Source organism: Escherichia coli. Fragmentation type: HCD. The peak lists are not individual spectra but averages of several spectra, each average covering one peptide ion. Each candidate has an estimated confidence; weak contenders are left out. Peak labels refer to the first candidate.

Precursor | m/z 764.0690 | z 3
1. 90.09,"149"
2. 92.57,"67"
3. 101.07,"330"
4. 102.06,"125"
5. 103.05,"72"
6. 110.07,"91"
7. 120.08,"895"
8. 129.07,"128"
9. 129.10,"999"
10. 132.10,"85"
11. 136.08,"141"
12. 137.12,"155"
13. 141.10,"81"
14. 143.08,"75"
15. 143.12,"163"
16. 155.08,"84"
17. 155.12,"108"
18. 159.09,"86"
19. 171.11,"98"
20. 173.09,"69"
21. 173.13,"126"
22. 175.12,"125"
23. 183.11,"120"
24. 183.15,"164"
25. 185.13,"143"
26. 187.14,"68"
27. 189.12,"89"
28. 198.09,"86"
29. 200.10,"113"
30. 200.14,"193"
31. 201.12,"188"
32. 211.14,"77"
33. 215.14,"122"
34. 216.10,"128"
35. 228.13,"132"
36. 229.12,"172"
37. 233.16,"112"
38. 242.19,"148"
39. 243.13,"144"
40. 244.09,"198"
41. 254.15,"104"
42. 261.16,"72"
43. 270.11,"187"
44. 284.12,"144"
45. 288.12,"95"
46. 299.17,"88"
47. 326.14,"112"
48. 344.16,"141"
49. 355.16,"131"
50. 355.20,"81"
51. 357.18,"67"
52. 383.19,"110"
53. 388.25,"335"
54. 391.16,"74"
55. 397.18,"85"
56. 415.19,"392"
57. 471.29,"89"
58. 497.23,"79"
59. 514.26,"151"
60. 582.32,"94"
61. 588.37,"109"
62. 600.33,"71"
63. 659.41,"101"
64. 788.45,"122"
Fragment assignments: 132.10 y1 | 189.12 y2 | 388.25 y4 | 588.37 y6 | 659.41 y7 | 788.45 y8 | 216.10 b2 | 344.16 b3 | 415.19 b4 | 514.26 b5 | 171.11 y2-H2O | 198.09 b2-H2O | 326.14 b3-H2O | 397.18 b4-H2O | 497.23 b5-NH3 | 270.11 internal EAS-H2O | 288.12 internal EAS | 299.17 internal QAV | 357.18 internal LDQ | 391.16 internal DQF | 101.07 imm. Q | 102.06 imm. E | 120.08 imm. F
Sequence: NTQAVLDGSLDQFIEASLKAGL
Confidence: 90%
PTMs: none; Elemental formula: C100H164N26O35; Cleavages seen: 10 of 21; Source protein: Peptide chain release factor RF2 (prfB, P07012); Taxon: Escherichia coli; Stretches of unproven order: N1-T2, L6-I14, S17-L18, K19-A20